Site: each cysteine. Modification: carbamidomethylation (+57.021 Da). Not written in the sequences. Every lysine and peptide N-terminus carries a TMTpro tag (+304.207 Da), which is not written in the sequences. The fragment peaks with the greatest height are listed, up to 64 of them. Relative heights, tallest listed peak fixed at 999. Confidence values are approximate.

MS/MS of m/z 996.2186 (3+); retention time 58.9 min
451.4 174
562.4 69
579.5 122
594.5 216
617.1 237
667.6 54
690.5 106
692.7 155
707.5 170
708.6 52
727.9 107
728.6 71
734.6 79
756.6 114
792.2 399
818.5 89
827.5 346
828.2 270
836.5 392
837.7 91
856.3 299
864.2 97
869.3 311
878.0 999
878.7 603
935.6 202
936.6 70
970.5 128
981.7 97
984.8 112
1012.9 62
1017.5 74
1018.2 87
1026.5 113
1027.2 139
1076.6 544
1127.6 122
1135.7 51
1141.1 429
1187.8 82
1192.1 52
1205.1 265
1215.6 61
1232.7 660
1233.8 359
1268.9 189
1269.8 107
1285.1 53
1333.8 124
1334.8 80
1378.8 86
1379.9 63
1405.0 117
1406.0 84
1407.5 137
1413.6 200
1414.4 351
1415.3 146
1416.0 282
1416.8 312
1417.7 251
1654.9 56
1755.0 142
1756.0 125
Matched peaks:
mz,ion
451.4,y1
579.5,y2
707.5,y3
836.5,y4
935.6,y5
1135.7,y7
1232.7,y8
617.1,y8^2
1333.8,y9
667.6,y9^2
1127.6,y19^2
1192.1,y20^2
1285.1,y22^2
734.6,b4
1187.8,b8
594.5,b8^2
692.7,b10^2
727.9,b11^2
756.6,b12^2
792.2,b13^2
827.5,b14^2
1755.0,b15
878.0,b15^2
1026.5,b18^2
1076.6,b19^2
1141.1,b20^2
1205.1,b21^2
1268.9,b22^2
562.4,y2-17
690.5,y3-17
1215.6,y8-17
1017.5,b18-18^2
818.5,y4-18 or b14-18^2
970.5,b17^2 or b6-17
708.6,y3+i
936.6,y5+i
1233.8,y8+i
1334.8,y9+i
1756.0,b15+i
Likeliest peptide: NSVERPAEPVAGAATPSLVEQQK
Confidence in the match: 99%
Other possibilities: nothing close
Molecular formula: C117[13C]14H218N32[15N]4O42 | Bonds covered: 16 of 22 | From protein: Death-inducer obliterator 1 (DIDO1, Q9BTC0) | Residues: 1455-1477 | Measured neutral mass: 2985.634 Da | Residues the ladder does not order: S2-V3, R5-E8, P9-V10, S17-L18

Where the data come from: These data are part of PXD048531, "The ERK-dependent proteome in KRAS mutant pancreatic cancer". Material from Homo sapiens was analysed. The study maps ERK-dependent protein and phosphosite changes in KRAS mutant pancreatic cancer cell lines treated with the selective ERK1/2 inhibitor SCH772984 or DMSO for 1 and 24 h. Each cell line forms one TMTpro 16-plex set (quadruplicates per condition and time), fractionated by high-pH reversed phase and analysed for global proteome and Fe-NTA/TiO2-enriched phosphoproteome. Protein cleavage by trypsin. How were the spectra acquired? On Orbitrap Fusion Lumos, using CID. Expect fragment mass errors of up to 0.5 m/z.